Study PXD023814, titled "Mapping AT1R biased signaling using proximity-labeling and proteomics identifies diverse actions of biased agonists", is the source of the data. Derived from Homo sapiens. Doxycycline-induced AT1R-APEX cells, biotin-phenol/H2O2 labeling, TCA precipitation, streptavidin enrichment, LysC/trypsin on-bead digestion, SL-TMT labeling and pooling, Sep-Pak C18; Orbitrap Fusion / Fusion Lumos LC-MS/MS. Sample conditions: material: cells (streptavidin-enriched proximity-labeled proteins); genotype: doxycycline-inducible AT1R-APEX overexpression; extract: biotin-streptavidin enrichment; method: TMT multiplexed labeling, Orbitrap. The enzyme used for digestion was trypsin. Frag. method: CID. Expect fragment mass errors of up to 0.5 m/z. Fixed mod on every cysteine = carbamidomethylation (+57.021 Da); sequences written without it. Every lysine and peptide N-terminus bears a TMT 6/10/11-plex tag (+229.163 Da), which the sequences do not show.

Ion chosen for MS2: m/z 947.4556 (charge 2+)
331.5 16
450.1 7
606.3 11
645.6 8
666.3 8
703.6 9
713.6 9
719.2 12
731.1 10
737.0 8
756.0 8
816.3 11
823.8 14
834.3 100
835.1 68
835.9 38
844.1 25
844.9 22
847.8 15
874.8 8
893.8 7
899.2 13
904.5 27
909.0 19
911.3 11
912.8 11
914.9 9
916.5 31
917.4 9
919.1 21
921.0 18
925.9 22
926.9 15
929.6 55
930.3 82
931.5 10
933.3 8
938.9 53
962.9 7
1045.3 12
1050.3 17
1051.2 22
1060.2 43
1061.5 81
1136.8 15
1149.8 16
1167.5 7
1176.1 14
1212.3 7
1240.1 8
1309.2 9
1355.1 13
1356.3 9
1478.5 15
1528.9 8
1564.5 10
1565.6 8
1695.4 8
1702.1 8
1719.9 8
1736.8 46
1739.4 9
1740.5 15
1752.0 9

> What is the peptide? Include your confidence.
TSSTLDSEGTFNSYR [near certain, 99%]

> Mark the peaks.
606.3: b4
719.2: b5
816.3: b6-H2O
834.3: b6
835.1: b6 M+1
844.1: y7
1050.3: b8
1060.2: y9

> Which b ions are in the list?
b4, b5, b6 and b8.

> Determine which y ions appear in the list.
y7 and y9.

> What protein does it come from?
TBC1 domain family member 5 (TBC1D5, Q92609), residues 42 to 56.